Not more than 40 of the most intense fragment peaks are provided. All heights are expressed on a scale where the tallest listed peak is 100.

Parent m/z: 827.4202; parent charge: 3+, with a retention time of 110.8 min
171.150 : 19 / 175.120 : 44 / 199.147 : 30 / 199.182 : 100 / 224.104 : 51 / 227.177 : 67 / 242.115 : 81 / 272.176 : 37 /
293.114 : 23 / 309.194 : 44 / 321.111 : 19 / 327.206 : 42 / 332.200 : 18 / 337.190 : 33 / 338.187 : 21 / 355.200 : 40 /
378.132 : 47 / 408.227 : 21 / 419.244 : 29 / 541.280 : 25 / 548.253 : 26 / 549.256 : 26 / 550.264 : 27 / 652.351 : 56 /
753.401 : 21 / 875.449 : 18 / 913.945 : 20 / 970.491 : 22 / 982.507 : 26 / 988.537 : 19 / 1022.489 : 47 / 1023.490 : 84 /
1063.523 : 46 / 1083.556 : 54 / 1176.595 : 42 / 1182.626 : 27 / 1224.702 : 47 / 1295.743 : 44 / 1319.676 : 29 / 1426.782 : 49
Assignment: (+26)-AGSIWINTYEHVTTQTPFGGFK
Certainty: probable
Theoretical neutral mass: 2479.2172 Da; Mass error: +8.7 ppm; Explained intensity: 40%; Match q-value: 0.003; Precursor neutral mass: 2479.239 Da; Order not fixed by the main ion series: A1-S3, N7-E10, T14-Q15, P17-F18, G19-K22
Peak annotations:
ion	m/z
b3	242.115
y6	652.351
y10	1083.556
b3-H2O	224.104
y18 2+	1063.523
a4	327.206
b4	355.200
b4-H2O	337.190
y12	1319.676
y11	1182.626
y9	982.507
b5	541.280
y17 2+	970.491
y7	753.401
y4	408.227
int. HVT	338.187
y16 2+	913.945

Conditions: The sample originates from Bombyx mori. Sample conditions: material: whole animal; time: egg, freshly laid (white); stage: egg. Protein cleavage by trypsin. Data were collected with HCD fragmentation on Orbitrap Exploris 480.